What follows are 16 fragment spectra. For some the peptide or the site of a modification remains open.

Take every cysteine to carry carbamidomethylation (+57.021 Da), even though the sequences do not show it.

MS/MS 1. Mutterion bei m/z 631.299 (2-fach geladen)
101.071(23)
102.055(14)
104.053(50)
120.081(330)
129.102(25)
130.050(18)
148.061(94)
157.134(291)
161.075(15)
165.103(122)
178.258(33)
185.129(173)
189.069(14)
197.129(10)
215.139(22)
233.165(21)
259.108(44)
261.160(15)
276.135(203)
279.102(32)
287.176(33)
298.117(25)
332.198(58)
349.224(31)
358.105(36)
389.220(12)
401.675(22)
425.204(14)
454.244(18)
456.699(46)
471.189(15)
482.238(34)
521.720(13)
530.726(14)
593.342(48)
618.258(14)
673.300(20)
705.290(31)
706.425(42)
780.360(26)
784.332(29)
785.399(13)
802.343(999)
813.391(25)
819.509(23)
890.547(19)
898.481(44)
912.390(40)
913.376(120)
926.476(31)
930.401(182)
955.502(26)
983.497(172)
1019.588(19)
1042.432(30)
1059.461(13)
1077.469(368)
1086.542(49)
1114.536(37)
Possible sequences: none found

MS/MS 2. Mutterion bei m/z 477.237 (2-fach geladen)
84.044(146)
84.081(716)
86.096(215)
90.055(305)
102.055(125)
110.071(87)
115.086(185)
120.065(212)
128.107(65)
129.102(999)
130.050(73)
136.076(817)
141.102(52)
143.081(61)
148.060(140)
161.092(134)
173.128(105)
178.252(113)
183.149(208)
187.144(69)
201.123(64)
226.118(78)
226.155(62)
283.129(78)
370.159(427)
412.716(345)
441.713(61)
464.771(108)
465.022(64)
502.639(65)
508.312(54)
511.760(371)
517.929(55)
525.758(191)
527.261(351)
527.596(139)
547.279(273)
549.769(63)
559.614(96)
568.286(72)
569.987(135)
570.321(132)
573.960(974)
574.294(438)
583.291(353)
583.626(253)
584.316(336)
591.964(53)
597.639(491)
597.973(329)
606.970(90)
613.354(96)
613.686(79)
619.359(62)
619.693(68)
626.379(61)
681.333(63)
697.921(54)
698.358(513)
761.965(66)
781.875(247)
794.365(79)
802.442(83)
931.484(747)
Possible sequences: no peptide assigned

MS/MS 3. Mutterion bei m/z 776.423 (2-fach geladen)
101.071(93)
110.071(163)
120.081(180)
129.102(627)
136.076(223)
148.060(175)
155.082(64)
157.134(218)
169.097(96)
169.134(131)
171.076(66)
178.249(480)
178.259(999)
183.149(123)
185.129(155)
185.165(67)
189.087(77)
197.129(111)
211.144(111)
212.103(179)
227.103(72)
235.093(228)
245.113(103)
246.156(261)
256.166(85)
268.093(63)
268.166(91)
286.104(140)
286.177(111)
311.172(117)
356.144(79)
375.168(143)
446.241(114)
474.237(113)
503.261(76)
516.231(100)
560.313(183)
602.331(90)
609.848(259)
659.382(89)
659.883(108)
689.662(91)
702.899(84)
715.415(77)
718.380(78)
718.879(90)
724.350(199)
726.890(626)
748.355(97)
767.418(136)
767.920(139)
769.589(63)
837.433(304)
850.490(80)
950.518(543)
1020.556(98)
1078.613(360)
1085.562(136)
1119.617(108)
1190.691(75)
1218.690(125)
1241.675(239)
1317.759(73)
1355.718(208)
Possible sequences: unidentified

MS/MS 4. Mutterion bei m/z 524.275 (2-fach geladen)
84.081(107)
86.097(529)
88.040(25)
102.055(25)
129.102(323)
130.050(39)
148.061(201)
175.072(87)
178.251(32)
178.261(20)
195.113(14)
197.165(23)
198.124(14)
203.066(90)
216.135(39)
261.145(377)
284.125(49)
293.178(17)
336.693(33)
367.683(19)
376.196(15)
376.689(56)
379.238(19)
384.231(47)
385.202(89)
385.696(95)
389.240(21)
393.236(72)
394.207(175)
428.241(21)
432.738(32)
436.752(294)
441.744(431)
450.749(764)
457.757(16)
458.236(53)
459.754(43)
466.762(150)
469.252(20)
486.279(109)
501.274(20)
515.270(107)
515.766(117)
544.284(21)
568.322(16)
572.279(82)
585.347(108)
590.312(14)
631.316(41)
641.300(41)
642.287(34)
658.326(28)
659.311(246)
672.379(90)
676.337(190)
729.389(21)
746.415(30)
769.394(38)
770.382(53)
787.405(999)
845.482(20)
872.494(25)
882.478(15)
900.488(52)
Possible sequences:
* DSVRNSKIE (99%)
Elemental formula: C42H74N14O17; Calculated mass: 1046.5356 Da; Share of listed intensity explained: 78%
Peak assignments:
  84.081 immonium K-NH3
  86.097 immonium L/I
  88.040 a1
  102.055 immonium E
  130.050 y1-H2O
  148.061 y1
  175.072 a2
  198.124 internal SK-H2O
  203.066 b2
  216.135 internal SK
  261.145 y2
  284.125 b3-H2O
  385.202 b7-H2O^2
  385.696 b7-NH3^2
  389.240 y3
  394.207 b7^2
  441.744 b8-H2O^2
  450.749 b8^2
  457.757 y8-H2O^2
  458.236 b4
  466.762 y8^2
  486.279 internal RNSK
  515.270 precursor-H2O^2
  515.766 precursor-NH3^2
  544.284 a5
  572.279 b5
  590.312 y5
  631.316 a6
  641.300 b6-H2O
  642.287 b6-NH3
  659.311 b6
  729.389 y6-NH3
  746.415 y6
  769.394 b7-H2O
  770.382 b7-NH3
  787.405 b7
  845.482 y7
  872.494 a8
  882.478 b8-H2O
  900.488 b8

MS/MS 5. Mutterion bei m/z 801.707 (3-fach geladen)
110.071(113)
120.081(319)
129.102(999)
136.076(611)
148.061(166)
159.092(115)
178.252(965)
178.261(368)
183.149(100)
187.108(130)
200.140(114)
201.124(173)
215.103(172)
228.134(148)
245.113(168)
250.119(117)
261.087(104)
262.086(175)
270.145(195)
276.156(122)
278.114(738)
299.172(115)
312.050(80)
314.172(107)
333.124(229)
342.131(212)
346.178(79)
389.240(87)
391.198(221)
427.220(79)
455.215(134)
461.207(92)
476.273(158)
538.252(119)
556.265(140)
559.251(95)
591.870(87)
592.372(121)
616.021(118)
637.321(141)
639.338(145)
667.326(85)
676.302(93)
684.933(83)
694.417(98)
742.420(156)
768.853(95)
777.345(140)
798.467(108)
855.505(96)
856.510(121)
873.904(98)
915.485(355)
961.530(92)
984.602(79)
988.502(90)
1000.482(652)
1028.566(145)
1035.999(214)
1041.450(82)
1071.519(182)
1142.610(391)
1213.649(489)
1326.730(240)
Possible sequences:
* M(ox)NAAPGVDLTQLLNNMRSQYE with a sodium ion in place of a proton (+21.982 Da) (unlocalised) (40%)
* other (60%)
Peak assignments:
  136.076 immonium Y
  148.061 y1
  262.086 b2
  333.124 b3
  873.904 y14^2
  1000.482 y17^2
  1035.999 y18^2
  1041.450 y8
  1071.519 y19^2

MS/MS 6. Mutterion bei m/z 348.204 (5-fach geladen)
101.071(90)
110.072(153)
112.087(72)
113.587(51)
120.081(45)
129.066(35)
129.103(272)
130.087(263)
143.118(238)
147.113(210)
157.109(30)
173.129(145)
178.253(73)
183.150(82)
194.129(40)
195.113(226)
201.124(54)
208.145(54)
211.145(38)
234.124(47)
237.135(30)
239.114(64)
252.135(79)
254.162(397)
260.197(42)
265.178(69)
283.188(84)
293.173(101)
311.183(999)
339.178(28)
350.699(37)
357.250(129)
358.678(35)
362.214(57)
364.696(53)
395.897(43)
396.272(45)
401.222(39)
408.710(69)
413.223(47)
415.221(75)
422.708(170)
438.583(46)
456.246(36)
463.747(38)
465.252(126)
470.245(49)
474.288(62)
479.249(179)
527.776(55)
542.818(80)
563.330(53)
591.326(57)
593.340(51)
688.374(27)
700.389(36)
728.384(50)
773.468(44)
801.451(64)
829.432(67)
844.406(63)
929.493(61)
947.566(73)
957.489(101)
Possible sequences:
* RPGIGATHSSRFIPLK (99%)
Elemental formula: C78H129N25O20; Calculated mass: 1735.9846 Da; Share of listed intensity explained: 56%
Peak assignments:
  101.071 internal GA-CO
  110.072 immonium H
  112.087 immonium R-NH3
  120.081 immonium F
  129.066 internal GA
  129.103 y1-H2O
  130.087 y1-NH3
  147.113 y1
  183.150 internal IP-CO
  211.145 internal IP
  237.135 b2-NH3
  239.114 internal TH
  254.162 b2
  260.197 y2
  283.188 a3
  293.173 b3-H2O
  311.183 b3
  357.250 y3
  362.214 y9^3
  395.897 y10^3
  438.583 y12^3
  474.288 y8^2
  542.818 y9^2
  593.340 y10^2
  947.566 y8

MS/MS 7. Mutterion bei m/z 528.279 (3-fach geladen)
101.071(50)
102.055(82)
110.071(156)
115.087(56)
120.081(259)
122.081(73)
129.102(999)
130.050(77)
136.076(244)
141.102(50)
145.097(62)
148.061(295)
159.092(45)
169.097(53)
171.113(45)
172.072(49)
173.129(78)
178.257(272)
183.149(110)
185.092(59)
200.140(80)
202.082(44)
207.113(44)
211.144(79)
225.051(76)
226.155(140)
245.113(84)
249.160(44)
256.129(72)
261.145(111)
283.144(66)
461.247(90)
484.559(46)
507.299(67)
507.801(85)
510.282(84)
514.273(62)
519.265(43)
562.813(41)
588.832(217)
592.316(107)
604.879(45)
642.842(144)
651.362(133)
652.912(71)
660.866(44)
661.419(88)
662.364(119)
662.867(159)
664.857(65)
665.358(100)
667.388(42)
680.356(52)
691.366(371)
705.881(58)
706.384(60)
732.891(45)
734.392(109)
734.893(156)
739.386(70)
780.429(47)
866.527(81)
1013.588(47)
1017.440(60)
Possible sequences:
* NGSFYFAKRHLIE isolated at M+1 (99%)
Elemental formula: C74H108N20O19; Calculated mass: 1580.8100 Da; Share of listed intensity explained: 36%
Peak assignments:
  102.055 immonium E
  110.071 immonium H
  120.081 immonium F
  130.050 y1-H2O
  136.076 immonium Y
  148.061 y1
  172.072 b2
  261.145 y2
  507.299 y8^2
  507.801 y8^2 13C
  588.832 y9^2
  662.364 y10^2
  662.867 y10^2 13C
  667.388 y5
  705.881 y11^2
  706.384 y11^2 13C
  734.392 y12^2
  734.893 y12^2 13C
  866.527 y7
  1013.588 y8

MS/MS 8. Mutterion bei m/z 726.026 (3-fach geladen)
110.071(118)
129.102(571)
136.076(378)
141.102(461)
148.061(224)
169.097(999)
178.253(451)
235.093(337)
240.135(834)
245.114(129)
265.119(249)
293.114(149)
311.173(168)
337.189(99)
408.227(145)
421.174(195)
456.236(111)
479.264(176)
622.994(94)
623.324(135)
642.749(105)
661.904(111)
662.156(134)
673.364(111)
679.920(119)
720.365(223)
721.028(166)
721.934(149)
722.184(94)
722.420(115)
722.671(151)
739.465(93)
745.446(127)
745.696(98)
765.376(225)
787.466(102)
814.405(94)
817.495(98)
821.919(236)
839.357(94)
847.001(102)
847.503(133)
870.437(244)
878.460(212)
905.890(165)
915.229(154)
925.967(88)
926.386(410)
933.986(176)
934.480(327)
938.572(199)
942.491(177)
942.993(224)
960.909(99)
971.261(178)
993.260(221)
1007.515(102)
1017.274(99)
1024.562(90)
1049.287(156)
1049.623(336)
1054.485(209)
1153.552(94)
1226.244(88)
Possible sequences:
* YEQLIAKNRKDIENQYE, carrying a sodium ion in place of a proton (+21.982 Da) at an undetermined site (40%)
* other (60%)
Peak assignments:
  136.076 immonium Y
  148.061 y1
  265.119 a2
  293.114 b2
  421.174 b3
  765.376 y12^2
  821.919 y13^2
  878.460 y14^2
  933.986 y15-NH3^2
  934.480 y15-NH3^2 13C
  942.491 y15^2
  942.993 y15^2 13C

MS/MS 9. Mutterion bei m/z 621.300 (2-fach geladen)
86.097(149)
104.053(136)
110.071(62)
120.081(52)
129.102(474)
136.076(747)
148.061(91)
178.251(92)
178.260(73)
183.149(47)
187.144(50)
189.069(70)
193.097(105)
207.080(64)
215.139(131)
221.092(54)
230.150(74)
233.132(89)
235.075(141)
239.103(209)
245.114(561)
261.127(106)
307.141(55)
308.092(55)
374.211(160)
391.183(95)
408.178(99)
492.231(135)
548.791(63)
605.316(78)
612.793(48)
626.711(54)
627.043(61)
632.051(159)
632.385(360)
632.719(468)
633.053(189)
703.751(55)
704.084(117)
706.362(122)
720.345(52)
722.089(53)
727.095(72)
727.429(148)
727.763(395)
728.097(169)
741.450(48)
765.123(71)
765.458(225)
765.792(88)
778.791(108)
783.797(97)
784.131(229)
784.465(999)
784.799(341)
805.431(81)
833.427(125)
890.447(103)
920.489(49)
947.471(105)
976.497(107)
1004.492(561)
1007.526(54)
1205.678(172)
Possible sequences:
* M(ox)SSTLTLTKDE (90%)
Elemental formula: C50H88N12O22S; Calculated mass: 1240.5857 Da; Share of listed intensity explained: 11%
Peak assignments:
  86.097 immonium L/I
  104.053 immonium M
  148.061 y1
  207.080 a2
  235.075 b2
  391.183 y3
  492.231 y4
  605.316 y5
  612.793 precursor-NH3^2
  706.362 y6
  920.489 y8
  1007.526 y9

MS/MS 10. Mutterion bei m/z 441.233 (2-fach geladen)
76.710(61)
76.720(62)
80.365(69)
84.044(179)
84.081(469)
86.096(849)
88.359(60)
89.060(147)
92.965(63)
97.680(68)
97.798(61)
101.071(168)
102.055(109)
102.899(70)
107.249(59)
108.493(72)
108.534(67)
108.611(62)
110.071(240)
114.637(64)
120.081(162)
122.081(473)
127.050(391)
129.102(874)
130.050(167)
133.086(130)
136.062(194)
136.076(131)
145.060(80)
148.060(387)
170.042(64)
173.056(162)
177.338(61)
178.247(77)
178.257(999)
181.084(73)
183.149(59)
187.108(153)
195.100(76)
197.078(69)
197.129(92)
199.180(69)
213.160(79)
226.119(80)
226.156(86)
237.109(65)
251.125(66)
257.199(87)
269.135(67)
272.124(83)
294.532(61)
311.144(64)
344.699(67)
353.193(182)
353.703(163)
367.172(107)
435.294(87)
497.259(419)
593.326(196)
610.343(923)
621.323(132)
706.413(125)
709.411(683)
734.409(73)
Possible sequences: not identified

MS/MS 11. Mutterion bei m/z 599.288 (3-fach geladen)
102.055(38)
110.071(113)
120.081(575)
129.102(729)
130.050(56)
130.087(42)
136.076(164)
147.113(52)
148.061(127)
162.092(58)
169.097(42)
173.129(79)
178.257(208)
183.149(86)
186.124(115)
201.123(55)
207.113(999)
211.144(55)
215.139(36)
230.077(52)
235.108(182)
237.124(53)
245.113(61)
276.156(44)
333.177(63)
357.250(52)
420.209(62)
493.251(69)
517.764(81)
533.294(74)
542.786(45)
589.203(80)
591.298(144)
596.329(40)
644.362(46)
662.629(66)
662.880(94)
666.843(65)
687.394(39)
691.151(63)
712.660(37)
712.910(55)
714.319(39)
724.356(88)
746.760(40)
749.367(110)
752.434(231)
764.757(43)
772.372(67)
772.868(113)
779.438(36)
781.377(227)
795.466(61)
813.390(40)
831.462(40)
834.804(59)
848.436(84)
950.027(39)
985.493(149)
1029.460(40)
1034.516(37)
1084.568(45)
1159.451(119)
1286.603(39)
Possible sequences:
* SFNDTFVHVTDLSGKE (99%)
Elemental formula: C79H118N20O28; Calculated mass: 1794.8424 Da; Share of listed intensity explained: 53%
Peak assignments:
  102.055 immonium E
  110.071 immonium H
  120.081 immonium F
  130.050 y1-H2O
  148.061 y1
  173.129 internal VT-CO
  186.124 internal GK
  201.123 internal VT
  207.113 a2
  230.077 internal ND
  235.108 b2
  276.156 y2
  333.177 y3
  420.209 y4
  493.251 y9^2
  533.294 y5
  542.786 y10^2
  666.843 y12^2
  724.356 y13^2
  749.367 y7
  772.372 y14-H2O^2
  772.868 y14-NH3^2
  781.377 y14^2
  848.436 y8
  985.493 y9
  1084.568 y10

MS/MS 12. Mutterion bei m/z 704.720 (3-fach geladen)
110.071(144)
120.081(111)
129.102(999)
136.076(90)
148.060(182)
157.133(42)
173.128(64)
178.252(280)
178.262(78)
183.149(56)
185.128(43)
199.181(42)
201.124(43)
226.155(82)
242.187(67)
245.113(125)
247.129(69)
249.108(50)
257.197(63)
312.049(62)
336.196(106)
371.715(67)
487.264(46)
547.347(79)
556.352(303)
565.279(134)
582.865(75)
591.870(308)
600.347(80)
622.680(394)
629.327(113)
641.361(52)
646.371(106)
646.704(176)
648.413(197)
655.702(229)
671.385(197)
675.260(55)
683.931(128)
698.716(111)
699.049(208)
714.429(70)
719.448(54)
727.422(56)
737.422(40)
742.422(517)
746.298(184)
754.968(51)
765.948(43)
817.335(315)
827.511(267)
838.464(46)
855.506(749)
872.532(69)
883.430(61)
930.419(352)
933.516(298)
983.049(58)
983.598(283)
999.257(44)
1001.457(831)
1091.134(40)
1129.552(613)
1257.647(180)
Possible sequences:
* RSGVSLAALKKALAAAGYDVE with a sodium ion in place of a proton (+21.982 Da) (unlocalised) (90%)
Peak assignments:
  136.076 immonium Y
  148.060 y1
  157.133 internal LA-CO
  173.128 internal SL-CO
  185.128 internal LA
  201.124 internal SL
  242.187 internal LK
  247.129 y2
  257.197 internal KK
  336.196 b7^2
  371.715 b8^2
  487.264 b5
  547.347 b11-H2O^2
  556.352 b11^2
  565.279 y11^2
  582.865 b12-H2O^2
  591.870 b12^2
  600.347 b6
  629.327 y12^2
  648.413 b13^2
  671.385 b7
  675.260 y6
  683.931 b14^2
  698.716 precursor-H2O^3
  699.049 precursor-NH3^3
  714.429 a8
  719.448 b15^2
  742.422 b8
  746.298 y7
  754.968 b16^2
  817.335 y8
  827.511 a9
  855.506 b9
  930.419 y9
  933.516 b19^2
  983.049 b20^2
  983.598 b10
  1001.457 y10
  1129.552 y11
  1257.647 y12

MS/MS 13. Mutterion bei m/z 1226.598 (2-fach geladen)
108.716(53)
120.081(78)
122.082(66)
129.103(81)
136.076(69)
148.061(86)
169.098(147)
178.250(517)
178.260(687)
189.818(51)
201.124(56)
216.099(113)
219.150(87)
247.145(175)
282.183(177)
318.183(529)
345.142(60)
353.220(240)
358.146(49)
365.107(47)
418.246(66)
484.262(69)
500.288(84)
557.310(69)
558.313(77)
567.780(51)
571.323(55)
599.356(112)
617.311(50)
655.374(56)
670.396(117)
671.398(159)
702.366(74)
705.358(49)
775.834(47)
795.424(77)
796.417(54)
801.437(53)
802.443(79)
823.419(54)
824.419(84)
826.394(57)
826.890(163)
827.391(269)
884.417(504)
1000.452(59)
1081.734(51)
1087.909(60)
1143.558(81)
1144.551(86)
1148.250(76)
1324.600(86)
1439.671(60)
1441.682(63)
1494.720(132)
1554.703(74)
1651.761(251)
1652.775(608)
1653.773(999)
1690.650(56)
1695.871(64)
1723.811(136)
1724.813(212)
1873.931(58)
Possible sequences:
* FVAMPALAPPEVVMDPALAAQYE with a sodium ion in place of a proton (+21.982 Da) (unlocalised) (40%)
* other (60%)
Peak assignments:
  120.081 immonium F
  136.076 immonium Y
  219.150 a2
  247.145 b2
  282.183 internal PAL
  318.183 b3
  353.220 internal PALA
  617.311 b6
  801.437 b8
  884.417 y8
  1651.761 y15

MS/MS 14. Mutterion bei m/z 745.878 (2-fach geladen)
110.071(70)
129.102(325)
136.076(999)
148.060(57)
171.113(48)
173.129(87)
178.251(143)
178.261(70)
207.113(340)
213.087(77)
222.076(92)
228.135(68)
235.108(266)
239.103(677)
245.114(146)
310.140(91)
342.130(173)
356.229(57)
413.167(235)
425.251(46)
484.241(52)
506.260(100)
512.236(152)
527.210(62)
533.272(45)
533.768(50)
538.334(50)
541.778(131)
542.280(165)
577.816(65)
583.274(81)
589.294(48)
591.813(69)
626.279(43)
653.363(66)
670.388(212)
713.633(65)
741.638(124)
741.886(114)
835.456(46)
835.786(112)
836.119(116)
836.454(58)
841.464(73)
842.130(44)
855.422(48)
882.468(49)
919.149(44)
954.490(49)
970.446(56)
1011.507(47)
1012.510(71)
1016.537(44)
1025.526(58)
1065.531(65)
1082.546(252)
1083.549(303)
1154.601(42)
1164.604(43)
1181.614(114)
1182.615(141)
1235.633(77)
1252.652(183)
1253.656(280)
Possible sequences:
* LNKSINPDEAVAYG (99%)
Elemental formula: C65H103N17O23; Calculated mass: 1489.7413 Da; Share of listed intensity explained: 68%
Peak assignments:
  136.076 immonium Y
  171.113 internal AV
  207.113 internal AY-CO
  213.087 internal PD
  228.135 b2
  235.108 internal AY
  239.103 y2
  310.140 y3
  342.130 internal PDE
  356.229 b3
  413.167 internal PDEA
  425.251 b4-H2O
  506.260 b9^2
  512.236 internal PDEAV
  538.334 b5-H2O
  541.778 b10^2
  542.280 b10^2 13C
  583.274 internal PDEAVA
  653.363 b6-NH3
  670.388 b6
  882.468 b8
  1011.507 b9
  1065.531 b10-NH3
  1082.546 b10
  1083.549 b10 13C
  1181.614 b11
  1182.615 b11 13C
  1235.633 b12-NH3
  1252.652 b12
  1253.656 b12 13C

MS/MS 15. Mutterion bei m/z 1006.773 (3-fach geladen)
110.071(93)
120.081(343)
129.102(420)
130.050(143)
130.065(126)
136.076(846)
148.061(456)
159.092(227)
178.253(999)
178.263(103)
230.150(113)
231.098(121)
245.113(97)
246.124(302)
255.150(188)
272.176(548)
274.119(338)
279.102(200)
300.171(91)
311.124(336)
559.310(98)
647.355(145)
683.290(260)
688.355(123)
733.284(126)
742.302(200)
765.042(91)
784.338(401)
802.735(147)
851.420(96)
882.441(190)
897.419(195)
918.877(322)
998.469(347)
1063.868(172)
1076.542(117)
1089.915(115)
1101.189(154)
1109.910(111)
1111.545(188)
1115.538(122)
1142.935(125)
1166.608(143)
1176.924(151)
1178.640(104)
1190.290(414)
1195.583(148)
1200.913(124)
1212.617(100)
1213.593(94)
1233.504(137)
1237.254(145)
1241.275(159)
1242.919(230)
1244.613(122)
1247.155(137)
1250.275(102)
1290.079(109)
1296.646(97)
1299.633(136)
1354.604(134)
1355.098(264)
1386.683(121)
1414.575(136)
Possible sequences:
* SWTDQDSKDSTYSMSSTLTLTKDEYE (99%)
Elemental formula: C127H192N30O53S; Calculated mass: 3017.2972 Da; Share of listed intensity explained: 42%
Peak assignments:
  130.050 y1-H2O
  136.076 immonium Y
  148.061 y1
  159.092 immonium W
  230.150 internal TK
  246.124 a2
  274.119 b2
  311.124 y2
  683.290 y5
  733.284 b6
  742.302 b13-H2O^2
  784.338 y6
  897.419 y7
  998.469 y8
  1111.545 y9
  1195.583 y10-NH3
  1233.504 b11-H2O
  1290.079 b23^2
  1299.633 y11
  1354.604 b24^2
  1355.098 b24^2 13C
  1414.575 b12

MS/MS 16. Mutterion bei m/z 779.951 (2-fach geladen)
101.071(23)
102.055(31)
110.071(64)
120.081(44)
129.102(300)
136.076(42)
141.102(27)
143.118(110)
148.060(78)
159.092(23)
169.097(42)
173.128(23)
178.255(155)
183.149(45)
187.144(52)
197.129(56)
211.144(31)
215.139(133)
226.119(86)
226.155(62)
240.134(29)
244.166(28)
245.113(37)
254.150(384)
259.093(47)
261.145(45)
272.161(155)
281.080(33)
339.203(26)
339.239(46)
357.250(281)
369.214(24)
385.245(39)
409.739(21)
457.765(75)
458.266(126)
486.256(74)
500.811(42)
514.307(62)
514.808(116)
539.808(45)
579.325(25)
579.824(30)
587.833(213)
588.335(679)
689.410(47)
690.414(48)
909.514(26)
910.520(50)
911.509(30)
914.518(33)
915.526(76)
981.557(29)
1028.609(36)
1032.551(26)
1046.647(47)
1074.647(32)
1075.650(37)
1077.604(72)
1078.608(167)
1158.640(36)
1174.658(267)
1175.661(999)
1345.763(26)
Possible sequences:
* LTGIPPAPR(me)GVPQIE (85%)
* other (15%)
Elemental formula: C71H119N19O20; Calculated mass: 1557.8879 Da; Share of listed intensity explained: 33%
Peak assignments:
  101.071 immonium Q
  102.055 immonium E
  148.060 y1
  187.144 a2
  197.129 b2-H2O
  215.139 b2
  244.166 a3
  254.150 b3-H2O
  261.145 y2
  272.161 b3
  339.203 internal PQI
  357.250 a4
  369.214 internal TGIP
  385.245 b4
  486.256 y4
  579.325 y11-NH3^2
  579.824 y11-NH3^2 13C
  587.833 y11^2
  909.514 y8
  1077.604 y10
  1174.658 y11

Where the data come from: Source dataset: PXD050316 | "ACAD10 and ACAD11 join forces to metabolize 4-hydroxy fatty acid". Derived from Homo sapiens. Digested with Glu-C. Instrument: Orbitrap Fusion Lumos; fragmentation: HCD.